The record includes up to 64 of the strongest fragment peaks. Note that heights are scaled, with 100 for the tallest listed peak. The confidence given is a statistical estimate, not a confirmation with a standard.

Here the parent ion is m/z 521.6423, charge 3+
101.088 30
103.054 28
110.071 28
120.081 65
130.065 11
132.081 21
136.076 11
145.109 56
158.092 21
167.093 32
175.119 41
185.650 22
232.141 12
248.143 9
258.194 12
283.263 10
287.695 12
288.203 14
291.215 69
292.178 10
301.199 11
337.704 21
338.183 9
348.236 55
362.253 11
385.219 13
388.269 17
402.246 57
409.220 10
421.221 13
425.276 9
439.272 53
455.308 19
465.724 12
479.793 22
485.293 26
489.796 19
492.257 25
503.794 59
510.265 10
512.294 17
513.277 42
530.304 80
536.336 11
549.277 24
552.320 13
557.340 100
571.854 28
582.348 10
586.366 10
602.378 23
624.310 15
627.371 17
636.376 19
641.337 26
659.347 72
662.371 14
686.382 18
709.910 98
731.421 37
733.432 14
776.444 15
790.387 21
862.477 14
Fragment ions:
mz,ion
120.081,imm. F
145.109,cleaved tag
158.092,y1-NH3+
175.119,y1+
292.178,b1+
421.221,b2+
439.272,b5++
479.793,y7++
492.257,b3+
503.794,b6++
536.336,y8++
552.320,b7++
557.340,y5+
571.854,y9++
586.366,int EALK[iTRAQ4plex]
627.371,y10-H2O++
636.376,y10++
686.382,y6+
Candidates:
  [iTRAQ4plex]-FEALK[iTRAQ4plex]EPLATR | very strong, 99%
Molecular formula: C66[13C]6H119N17[15N]2O19
Error: -1.3 ppm
Matched intensity: 34%
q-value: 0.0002

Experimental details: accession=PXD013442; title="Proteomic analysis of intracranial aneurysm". In terms of species, the sample is from Homo sapiens. The sample: material: brain vessel tissue; groups in itraq mix: control and three intracranial aneurysm subgroups (pooled). Peptides were generated by digestion with trypsin. Data were collected with HCD fragmentation on LTQ Orbitrap.